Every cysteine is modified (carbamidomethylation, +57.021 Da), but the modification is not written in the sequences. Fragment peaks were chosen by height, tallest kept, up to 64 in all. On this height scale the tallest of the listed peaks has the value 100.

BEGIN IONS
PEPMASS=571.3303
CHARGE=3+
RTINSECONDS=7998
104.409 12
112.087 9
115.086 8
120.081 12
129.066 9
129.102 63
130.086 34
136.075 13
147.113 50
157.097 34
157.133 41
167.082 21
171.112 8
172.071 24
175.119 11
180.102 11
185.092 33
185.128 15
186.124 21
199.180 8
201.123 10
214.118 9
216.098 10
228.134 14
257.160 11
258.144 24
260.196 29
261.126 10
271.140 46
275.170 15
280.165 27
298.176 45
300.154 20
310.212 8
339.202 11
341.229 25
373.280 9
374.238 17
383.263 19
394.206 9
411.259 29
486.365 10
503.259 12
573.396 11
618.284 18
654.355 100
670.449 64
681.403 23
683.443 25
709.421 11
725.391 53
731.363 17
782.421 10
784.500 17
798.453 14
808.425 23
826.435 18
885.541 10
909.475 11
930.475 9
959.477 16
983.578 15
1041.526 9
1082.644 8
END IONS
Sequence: VGNVIM(+15.99)VGKDPLVVQK (prob. 0.99)
Modifications: oxidation on M6
Elemental formula: C76H134N20O22S
Precursor error: -0.7 ppm
Protein's organism: Bordetella bronchiseptica
Labelled peaks:
147.113  y1
275.170  y2
374.238  y3
683.443  y6
983.578  y9
1082.644  y10
157.097  b2
271.140  b3
130.086  y1-NH3
257.160  y2-H2O
258.144  y2-NH3
798.453  y15-NH3^2+
129.102  a2
310.212  int(PLV)
Likely co-fragmented peptide: ALRPTDATTNPSLILK [z=3] - b2 185.128, y2 260.196, b3 341.229, y3 373.280, y4 486.365, y5 573.396, b6 654.355, y6 670.449, b7 725.391, b8 826.435, y8 885.541, b10 1041.526

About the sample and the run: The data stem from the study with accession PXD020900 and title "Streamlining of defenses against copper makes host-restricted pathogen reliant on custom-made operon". Taxon: Bordetella bronchiseptica. Sample details: material: cells; medium: Stainer-Scholte medium. Protein digestion was performed with trypsin. Spectrometer: Q Exactive.